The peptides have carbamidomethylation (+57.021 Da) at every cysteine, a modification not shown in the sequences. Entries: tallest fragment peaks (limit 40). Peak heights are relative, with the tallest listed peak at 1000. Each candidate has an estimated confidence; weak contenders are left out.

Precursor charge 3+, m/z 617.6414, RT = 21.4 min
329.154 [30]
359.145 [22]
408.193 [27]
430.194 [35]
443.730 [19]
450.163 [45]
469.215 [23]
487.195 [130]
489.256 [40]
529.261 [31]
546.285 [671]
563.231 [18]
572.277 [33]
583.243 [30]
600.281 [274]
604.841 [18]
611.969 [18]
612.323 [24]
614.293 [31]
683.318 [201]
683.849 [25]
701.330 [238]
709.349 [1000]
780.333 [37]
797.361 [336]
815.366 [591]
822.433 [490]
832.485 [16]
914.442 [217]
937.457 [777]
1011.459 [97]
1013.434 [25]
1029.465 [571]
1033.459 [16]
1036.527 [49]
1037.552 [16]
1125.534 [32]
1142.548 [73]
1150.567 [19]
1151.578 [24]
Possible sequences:
- CPTQLTNVDLYGNDIK 95%
Mods: only the fixed ones
Precursor mass error: +7.7 ppm
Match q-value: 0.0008
Fragment matches:
329.154 [30] = none
359.145 [22] = b(3)
408.193 [27] = none
430.194 [35] = internal TNVD
443.730 [19] = none
450.163 [45] = internal YGND
469.215 [23] = none
487.195 [130] = b(4)
489.256 [40] = none
529.261 [31] = y(5)-17
546.285 [671] = y(5)
563.231 [18] = none
572.277 [33] = none
583.243 [30] = b(5)-17
600.281 [274] = b(5)
604.841 [18] = none
611.969 [18] = precursor-17^3
612.323 [24] = none
614.293 [31] = none
683.318 [201] = b(6)-18
683.849 [25] = none
701.330 [238] = b(6)
709.349 [1000] = y(6)
780.333 [37] = none
797.361 [336] = b(7)-18
815.366 [591] = b(7)
822.433 [490] = y(7)
832.485 [16] = none
914.442 [217] = b(8)
937.457 [777] = y(8)
1011.459 [97] = b(9)-18
1013.434 [25] = none
1029.465 [571] = b(9)
1033.459 [16] = none
1036.527 [49] = y(9)
1037.552 [16] = none
1125.534 [32] = b(10)-17
1142.548 [73] = b(10)
1150.567 [19] = y(10)
1151.578 [24] = y(10) iso1

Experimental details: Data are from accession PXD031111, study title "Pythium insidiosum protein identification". The sample originates from Pythium sp. PV So7. Recorded for this sample: strain: Pi-S; material: cell-free culture filtrate; medium: Sabouraud dextrose broth; time: 7 days; treatment: 25 °C (ambient temperature). Protease used: trypsin. Instrument of acquisition: Bruker Daltonics micrOTOF series.